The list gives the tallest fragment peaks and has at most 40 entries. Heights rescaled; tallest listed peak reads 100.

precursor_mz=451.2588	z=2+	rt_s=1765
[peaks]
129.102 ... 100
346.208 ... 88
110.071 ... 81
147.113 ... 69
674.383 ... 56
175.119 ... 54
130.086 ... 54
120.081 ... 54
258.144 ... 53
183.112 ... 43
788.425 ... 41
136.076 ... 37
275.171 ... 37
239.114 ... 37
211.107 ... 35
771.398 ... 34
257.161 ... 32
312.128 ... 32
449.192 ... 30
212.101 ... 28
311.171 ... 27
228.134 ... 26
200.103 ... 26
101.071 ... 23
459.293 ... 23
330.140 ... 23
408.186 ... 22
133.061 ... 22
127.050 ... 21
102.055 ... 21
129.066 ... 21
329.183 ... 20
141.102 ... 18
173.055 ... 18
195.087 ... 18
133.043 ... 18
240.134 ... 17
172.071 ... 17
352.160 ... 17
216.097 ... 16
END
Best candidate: INGGTIAQK - almost certain
Modifications: none; Theoretical neutral mass: 900.5029 Da; Precursor mass error: +0.2 ppm; Explained intensity: 55%; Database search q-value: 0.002; Observed mass: 900.503 Da
Peaks accounted for: 129.102 is y1-H2O | 346.208 is y3 | 147.113 is y1 | 674.383 is y7 | 130.086 is y1-NH3 | 258.144 is y2-NH3 | 788.425 is y8 | 275.171 is y2 | 211.107 is b2-NH3 | 771.398 is y8-NH3 | 257.161 is a3 | 228.134 is b2 | 200.103 is int(AQ) | 101.071 is Q immonium | 459.293 is y4 | 330.140 is int(NGGT) | 329.183 is y3-NH3 | 172.071 is int(NG) | 216.097 is int(GGT)

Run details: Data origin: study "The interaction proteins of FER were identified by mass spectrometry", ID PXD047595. Taxonomy: Arabidopsis thaliana. Peptides were generated by digestion with trypsin. Fragmentation by HCD; spectra measured on Q Exactive Plus.